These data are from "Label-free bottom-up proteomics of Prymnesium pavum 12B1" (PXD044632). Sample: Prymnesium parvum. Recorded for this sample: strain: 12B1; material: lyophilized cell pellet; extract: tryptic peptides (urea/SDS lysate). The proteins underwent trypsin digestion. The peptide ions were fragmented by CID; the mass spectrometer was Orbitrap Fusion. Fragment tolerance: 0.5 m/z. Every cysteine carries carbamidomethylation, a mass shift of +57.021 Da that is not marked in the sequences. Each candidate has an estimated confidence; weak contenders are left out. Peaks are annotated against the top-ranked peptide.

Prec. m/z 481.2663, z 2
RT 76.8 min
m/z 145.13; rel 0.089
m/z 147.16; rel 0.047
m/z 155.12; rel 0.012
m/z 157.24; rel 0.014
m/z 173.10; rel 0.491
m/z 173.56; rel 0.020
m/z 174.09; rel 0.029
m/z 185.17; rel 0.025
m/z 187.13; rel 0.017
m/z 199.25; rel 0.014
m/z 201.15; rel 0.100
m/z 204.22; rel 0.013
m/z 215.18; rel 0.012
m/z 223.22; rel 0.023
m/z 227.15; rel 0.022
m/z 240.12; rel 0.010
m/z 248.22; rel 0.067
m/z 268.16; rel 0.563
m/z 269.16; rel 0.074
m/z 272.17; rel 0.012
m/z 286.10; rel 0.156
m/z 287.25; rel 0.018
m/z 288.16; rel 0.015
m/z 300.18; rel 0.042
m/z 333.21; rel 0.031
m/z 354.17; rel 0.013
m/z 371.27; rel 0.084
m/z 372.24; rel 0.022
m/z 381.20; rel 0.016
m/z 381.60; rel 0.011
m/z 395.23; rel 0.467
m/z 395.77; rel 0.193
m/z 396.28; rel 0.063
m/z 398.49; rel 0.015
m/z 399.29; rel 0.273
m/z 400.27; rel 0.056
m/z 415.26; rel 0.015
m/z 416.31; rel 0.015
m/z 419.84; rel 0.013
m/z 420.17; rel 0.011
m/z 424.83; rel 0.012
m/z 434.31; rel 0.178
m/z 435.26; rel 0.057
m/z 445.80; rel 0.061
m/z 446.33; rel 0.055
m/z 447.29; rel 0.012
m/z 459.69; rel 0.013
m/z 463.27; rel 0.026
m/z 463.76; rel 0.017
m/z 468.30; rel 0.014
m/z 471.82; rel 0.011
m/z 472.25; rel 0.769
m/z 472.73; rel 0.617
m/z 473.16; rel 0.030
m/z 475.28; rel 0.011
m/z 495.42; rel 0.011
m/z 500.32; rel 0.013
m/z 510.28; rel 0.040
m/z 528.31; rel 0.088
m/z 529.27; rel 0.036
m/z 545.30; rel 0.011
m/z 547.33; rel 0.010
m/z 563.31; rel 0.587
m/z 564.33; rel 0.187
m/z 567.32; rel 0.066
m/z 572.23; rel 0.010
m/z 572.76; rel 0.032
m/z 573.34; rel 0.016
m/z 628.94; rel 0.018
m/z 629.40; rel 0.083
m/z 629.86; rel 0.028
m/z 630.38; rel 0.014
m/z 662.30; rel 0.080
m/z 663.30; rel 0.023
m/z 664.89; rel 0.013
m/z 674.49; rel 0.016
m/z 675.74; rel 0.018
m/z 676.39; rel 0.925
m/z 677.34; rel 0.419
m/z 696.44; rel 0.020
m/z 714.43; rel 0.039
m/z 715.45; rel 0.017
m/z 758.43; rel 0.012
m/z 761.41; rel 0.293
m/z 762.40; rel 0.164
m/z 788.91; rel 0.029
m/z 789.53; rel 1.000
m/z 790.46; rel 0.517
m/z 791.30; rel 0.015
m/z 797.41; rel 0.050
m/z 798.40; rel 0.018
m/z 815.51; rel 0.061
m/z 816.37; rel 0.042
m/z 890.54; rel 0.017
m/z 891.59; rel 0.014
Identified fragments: 147.16 = y1, 248.22 = y2, 434.31 = y3, 563.31 = y4, 676.39 = y5, 789.53 = y6, 395.23 = y6(2+), 445.80 = y7(2+), 173.10 = b2, 286.10 = b3, 399.29 = b4, 528.31 = b5, 714.43 = b6, 815.51 = b7, 268.16 = b3-H2O, 510.28 = b5-H2O, 797.41 = b7-H2O, 145.13 = a2, 371.27 = a4, 472.25 = parent-H2O(2+), 400.27 = b4 iso1, 435.26 = y3 iso1, 529.27 = b5 iso1, 564.33 = y4 iso1, 677.34 = y5 iso1, 715.45 = b6 iso1, 790.46 = y6 iso1, 798.40 = b7-H2O iso1
Possible identities:
1. ATILEWTK, probability 99%
Formula: C45H72N10O13
Monoisotopic mass: 960.5280 Da
Precursor error: -10.4 ppm
Explained intensity: 73%
Bond coverage: 7 of 7
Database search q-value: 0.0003
Protein: Nucleoside-diphosphate kinase (AB1Y20_013853, A0AB34IGK2)
Protein positions: 186-193
Species: Prymnesium parvum